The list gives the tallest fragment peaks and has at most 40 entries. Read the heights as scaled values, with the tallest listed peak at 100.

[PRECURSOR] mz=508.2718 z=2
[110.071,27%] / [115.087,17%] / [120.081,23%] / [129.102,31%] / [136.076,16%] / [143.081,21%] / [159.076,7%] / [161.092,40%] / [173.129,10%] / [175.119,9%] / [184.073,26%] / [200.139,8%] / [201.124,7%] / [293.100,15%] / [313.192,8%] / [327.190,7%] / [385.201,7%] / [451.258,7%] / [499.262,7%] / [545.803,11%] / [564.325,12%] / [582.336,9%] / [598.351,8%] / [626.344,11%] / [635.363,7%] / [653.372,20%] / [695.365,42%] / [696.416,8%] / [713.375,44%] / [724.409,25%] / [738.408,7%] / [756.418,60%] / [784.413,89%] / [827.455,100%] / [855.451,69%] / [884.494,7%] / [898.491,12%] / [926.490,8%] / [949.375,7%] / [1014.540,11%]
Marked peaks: 161.092 y2 +AA, 884.494 y9, 385.201 b3 +MPR, 626.344 b5 +QL, 713.375 b6 +S, 784.413 b7 +A, 855.451 b8 +A, 926.490 b9 +A, 143.081 y2-H2O, 695.365 b6-H2O, 598.351 a5, 756.418 a7, 827.455 a8, 898.491 a9, 499.262 parent-H2O++, 582.336 int. PRQLS, 653.372 int. PRQLSA
Likeliest peptide: MPRQLSAAAA - 99%
PTMs: none | Chemical formula: C42H74N14O13S | Calculated monoisotopic mass: 1014.5280 Da | Precursor error: +1.0 ppm | Explained intensity: 65% | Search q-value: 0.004 | From protein: Lysosome-associated membrane glycoprotein 3 (LAMP3, Q9UQV4) | Residues: 1-10 | Species: Homo sapiens

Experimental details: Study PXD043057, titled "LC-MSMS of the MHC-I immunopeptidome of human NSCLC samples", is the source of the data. Sampled organism(s): Homo sapiens. The spectra come from peptides that were not subjected to protease digestion. The experiment used orbitrap as its mass spectrometer.